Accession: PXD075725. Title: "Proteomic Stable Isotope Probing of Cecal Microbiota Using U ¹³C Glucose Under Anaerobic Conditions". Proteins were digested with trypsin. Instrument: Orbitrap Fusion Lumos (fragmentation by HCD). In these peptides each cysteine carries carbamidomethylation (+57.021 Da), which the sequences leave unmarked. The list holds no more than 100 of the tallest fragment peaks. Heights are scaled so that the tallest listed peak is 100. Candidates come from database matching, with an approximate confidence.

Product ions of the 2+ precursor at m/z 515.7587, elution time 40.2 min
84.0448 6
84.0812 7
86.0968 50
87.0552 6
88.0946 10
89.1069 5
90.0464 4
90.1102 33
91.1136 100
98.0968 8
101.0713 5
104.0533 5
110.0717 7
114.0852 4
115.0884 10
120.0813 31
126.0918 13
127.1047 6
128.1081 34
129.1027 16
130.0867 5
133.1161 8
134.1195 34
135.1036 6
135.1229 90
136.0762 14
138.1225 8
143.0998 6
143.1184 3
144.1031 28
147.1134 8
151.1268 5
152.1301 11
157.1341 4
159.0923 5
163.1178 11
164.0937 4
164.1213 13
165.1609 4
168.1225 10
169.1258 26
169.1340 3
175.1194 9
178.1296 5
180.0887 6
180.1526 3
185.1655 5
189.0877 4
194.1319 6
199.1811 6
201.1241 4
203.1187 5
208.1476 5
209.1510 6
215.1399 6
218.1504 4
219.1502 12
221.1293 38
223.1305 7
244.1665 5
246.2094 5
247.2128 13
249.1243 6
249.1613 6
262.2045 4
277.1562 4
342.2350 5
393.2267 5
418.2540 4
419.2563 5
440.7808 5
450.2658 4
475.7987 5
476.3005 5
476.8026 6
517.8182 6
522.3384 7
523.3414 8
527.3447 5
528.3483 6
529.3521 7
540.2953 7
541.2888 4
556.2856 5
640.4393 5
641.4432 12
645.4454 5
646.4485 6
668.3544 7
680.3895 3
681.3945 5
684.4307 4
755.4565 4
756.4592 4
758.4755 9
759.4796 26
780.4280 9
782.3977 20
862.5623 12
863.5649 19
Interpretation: TFNQFFAR, 0.90
Mods: none
Calculated monoisotopic mass: 1029.5032 Da
Bond coverage: 5 of 7
Explained peaks:
  221.1293 a2
  120.0813 imm. F
  782.3977 y6
  175.1194 y1
  668.3544 y5
  540.2953 y4
  84.0448 imm. Q-NH3
  249.1243 b2
  87.0552 imm. N
  393.2267 y3
  101.0713 imm. Q